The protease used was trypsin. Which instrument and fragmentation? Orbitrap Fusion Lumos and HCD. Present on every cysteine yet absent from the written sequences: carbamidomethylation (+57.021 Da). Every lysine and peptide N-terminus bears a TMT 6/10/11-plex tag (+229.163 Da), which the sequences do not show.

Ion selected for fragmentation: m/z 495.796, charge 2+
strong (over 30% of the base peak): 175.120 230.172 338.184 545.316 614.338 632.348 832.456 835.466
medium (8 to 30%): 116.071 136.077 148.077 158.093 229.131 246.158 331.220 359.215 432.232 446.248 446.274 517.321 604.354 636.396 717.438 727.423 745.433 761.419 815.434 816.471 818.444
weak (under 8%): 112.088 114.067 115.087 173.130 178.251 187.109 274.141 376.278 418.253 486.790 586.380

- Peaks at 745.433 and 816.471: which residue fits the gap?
  A residue mass of 71.037, that of alanine (A), matches the observed gap of 71.038.

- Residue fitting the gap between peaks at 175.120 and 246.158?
  The distance between the peaks is 71.038, which fits the residue mass of alanine (A), 71.037.

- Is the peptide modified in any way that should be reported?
  Nope.

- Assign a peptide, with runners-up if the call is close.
  ESVSIAR
Match confidence: 0.99

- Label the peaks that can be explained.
  imm R-NH3 at 112.09 | y1-NH3 at 158.09 | y1 at 175.12 | internal-SV at 187.11 | y2-NH3 at 229.13 | intact tag at 230.17 | y2 at 246.16 | internal-SVS at 274.14 | a1 at 331.22 | b1 at 359.22 | a2 at 418.25 | b2 at 446.25 | y4 at 446.27 | parent-H2O(2+) at 486.79 | a3 at 517.32 | b3 at 545.32 | a4 at 604.35 | b4-H2O at 614.34 | b4 at 632.35 | a5 at 717.44 | b5-H2O at 727.42 | b5 at 745.43 | b6 at 816.47

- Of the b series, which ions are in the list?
  b1, b2, b3, b4, b5 and b6.

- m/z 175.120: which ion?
  The signal at m/z 175.120 is annotated y1: the last residue (R), charge 1+.

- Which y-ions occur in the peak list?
  y1, y2 and y4.